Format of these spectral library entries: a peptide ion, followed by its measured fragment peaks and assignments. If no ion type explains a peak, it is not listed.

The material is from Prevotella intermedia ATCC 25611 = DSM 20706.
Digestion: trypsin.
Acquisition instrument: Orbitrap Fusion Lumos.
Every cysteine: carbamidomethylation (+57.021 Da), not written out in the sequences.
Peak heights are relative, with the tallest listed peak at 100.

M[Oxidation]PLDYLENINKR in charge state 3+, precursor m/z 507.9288
102.054 23 immonium E
136.075 52 immonium Y
175.118 32 y1
181.097 22 b2-CH4SO
183.149 19 int. PL-CO
211.143 11 int. PL
229.117 9 int. LD
245.095 15 b2
251.102 22 int. DY-CO
279.097 16 int. DY
322.695 22 y5++
326.171 20 int. PLD
358.180 11 b3
378.211 23 y6-H2O++
387.216 32 y6++
392.181 14 int. LDY
409.207 9 b4-CH4SO
417.256 73 y3
443.759 37 y7++
458.916 28 y11+++
473.207 10 b4
486.596 100 p-CH4SO+++
525.289 38 y8++
530.342 28 y4
572.271 42 b5-CH4SO
582.803 82 y9++
608.273 10 a5
627.356 29 y5-NH3
636.269 32 b5
639.346 48 y10++
644.383 90 y5
685.355 32 b6-CH4SO
687.872 46 y11++
749.351 13 b6
755.412 12 y6-H2O
756.401 35 y6-NH3
773.425 98 y6
814.400 18 b7-CH4SO
886.511 17 y7
887.510 19 y7 M+1
928.441 13 b8-CH4SO
1049.575 13 y8
1164.600 21 y9
Estimated probability: 99%

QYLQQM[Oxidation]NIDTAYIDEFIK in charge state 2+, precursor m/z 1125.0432
120.080 9 immonium F
129.102 11 y1-H2O
136.075 28 immonium Y
147.113 25 y1
242.150 25 int. LQ
245.077 14 int. DE
257.124 14 int. QQ
260.197 24 y2
264.134 54 a2
274.119 19 b2-H2O
275.103 9 b2-NH3
292.129 51 b2
358.161 11 int. IDE
370.208 11 int. LQQ
387.203 21 b3-H2O
388.187 33 b3-NH3
390.144 13 int. QM[Oxidation]N
392.145 18 int. DEF
392.182 9 int. YID
405.214 61 b3
407.265 31 y3
451.184 8 int. DTAY
505.230 14 int. IDEF
515.260 19 b4-H2O
516.246 22 b4-NH3
533.272 12 b4
536.308 42 y4
643.321 9 b5-H2O
644.302 20 b5-NH3
651.335 67 y5
764.419 50 y6
791.338 11 b6-NH3
927.482 54 y7
998.519 32 y8
1018.466 15 b8-NH3
1099.567 56 y9
1116.038 10 p-H2O++
1116.540 19 p-NH3++
1196.583 11 y10-H2O
1214.594 100 y10
1327.676 33 y11
1424.702 9 y12-NH3
1441.720 50 y12
1524.754 27 y13-CH4SO
1588.759 24 y13
1652.823 13 y14-CH4SO
1699.786 15 y14-NH3
1780.880 8 y15-CH4SO
Estimated probability: 99%

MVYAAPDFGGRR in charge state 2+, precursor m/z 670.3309
104.052 10 immonium M
112.087 9 immonium R-NH3
120.080 17 immonium F
136.075 41 immonium Y
175.118 49 y1
203.121 84 a2
231.115 66 b2
235.107 22 int. YA
306.145 19 int. YAA
334.176 15 int. VYA
394.179 59 b3
402.709 39 y7++
405.211 13 int. VYAA
438.227 30 y8++
465.215 47 b4
473.745 10 y9++
508.257 10 a5
536.253 27 b5
555.276 68 y10++
575.304 19 y5-NH3
592.330 100 y5
604.812 23 y11++
630.298 24 int. PDFGGR
661.325 15 p-H2O++
786.397 12 y7-H2O
787.384 63 y7-NH3
804.409 96 y7
858.421 19 y8-NH3
875.446 22 y8
929.457 22 y9-NH3
946.480 35 y9
1092.524 27 y10-NH3
1109.546 28 y10
1165.542 9 b11
Estimated probability: 99%

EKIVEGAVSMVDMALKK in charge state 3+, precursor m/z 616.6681
104.052 17 immonium M
129.102 59 y1-H2O
147.112 17 y1
185.164 11 int. IV-CO
191.084 10 int. SM-CO
201.123 8 int. VE-CO
213.159 8 int. IV
219.080 10 int. SM
229.118 14 int. VE
240.134 49 b2-H2O
242.186 8 int. KI
258.108 7 int. EGA
258.145 18 b2
275.207 18 y2
318.111 12 int. DMA
353.219 11 b3-H2O
357.176 12 int. VEGA
371.229 20 b3
388.291 9 y3
402.736 9 y7++
452.285 7 b4-H2O
459.330 16 y4
511.772 15 y9++
561.303 7 y10++
581.330 6 b5-H2O
590.369 32 y5
610.664 9 p-H2O+++
625.334 11 y12++
638.350 9 b6-H2O
680.852 10 y13-H2O++
681.352 10 y13-H2O++ M+1
689.856 15 y13++
705.396 77 y6
709.389 29 b7-H2O
727.398 30 b7
739.391 23 y14++
795.934 11 y15++
804.464 64 y7
808.456 8 b8-H2O
826.469 11 b8
895.486 18 b9-H2O
913.497 18 b9
935.504 36 y8
1022.536 100 y9
1044.540 8 b10
1121.602 17 y10
1249.662 12 y12
1378.706 9 y13
Estimated probability: 99%